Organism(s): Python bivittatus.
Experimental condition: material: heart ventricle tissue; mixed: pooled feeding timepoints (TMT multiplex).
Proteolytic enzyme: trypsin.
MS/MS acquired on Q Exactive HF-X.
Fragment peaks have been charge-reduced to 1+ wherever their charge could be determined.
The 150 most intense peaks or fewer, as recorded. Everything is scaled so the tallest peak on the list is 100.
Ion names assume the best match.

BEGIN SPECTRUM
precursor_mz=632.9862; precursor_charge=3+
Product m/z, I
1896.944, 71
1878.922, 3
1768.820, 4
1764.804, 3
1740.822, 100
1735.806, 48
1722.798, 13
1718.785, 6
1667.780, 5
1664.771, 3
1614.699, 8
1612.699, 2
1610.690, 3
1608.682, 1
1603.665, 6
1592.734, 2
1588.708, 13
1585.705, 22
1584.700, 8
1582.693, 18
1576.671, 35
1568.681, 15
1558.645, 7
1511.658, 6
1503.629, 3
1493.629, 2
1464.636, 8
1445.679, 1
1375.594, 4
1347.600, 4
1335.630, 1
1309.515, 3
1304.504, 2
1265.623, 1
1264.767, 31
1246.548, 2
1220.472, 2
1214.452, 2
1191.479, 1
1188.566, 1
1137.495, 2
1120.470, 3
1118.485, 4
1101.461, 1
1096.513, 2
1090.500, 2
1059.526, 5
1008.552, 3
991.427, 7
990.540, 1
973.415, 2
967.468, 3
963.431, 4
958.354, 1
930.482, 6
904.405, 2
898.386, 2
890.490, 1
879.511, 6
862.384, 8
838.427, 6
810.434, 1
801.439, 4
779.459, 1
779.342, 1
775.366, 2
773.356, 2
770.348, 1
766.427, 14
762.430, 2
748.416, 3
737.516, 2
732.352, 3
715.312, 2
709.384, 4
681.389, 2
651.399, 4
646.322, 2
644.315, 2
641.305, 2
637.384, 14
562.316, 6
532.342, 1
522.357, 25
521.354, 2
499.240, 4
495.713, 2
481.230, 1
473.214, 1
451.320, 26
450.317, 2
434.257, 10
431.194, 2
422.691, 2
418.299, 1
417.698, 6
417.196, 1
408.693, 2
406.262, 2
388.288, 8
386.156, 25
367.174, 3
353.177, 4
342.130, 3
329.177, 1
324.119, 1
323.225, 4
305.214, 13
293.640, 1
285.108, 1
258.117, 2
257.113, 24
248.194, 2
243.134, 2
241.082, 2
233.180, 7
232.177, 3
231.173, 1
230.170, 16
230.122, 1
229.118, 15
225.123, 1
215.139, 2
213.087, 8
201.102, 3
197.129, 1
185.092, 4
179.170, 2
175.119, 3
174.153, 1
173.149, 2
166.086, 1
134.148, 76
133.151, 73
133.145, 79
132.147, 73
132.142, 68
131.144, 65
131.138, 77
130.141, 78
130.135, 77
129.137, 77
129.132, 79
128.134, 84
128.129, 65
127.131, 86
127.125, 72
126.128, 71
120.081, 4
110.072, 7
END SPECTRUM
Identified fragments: y1 (451.320), y2 (522.357), y3 (651.399), y4 (779.459), y5 (930.482), y6 (1059.526), y7 (1188.566), y8 (1335.630), y9++ (732.352), b1 (434.257), b2 (562.316), b3 (709.384), b4 (838.427), b5 (967.468), b6 (1118.485), b7 (1246.548), b8 (1375.594), y4-NH3 (762.430), y9-H2O (1445.679), b6-NH3 (1101.461), a1 (406.262), a3 (681.389), a4 (810.434), a6 (1090.500), a8 (1347.600), parent (1896.944), F immonium (120.081), tag ion (305.214), tag reporter (126.128), tag reporter (127.125), tag reporter (127.131), tag reporter (128.129), tag reporter (128.134), tag reporter (129.132), tag reporter (129.137), tag reporter (130.135), tag reporter (130.141), tag reporter (131.138), tag reporter (131.144), tag reporter (132.142), tag reporter (132.147), tag reporter (133.145), tag reporter (133.151), tag reporter (134.148)
Assignment: (tmtpro)-EQFEEEQEAK(tmtpro) + a sodium ion in place of a proton (+21.982 Da) (site open) (40%)
Precursor neutral mass: 1895.937 Da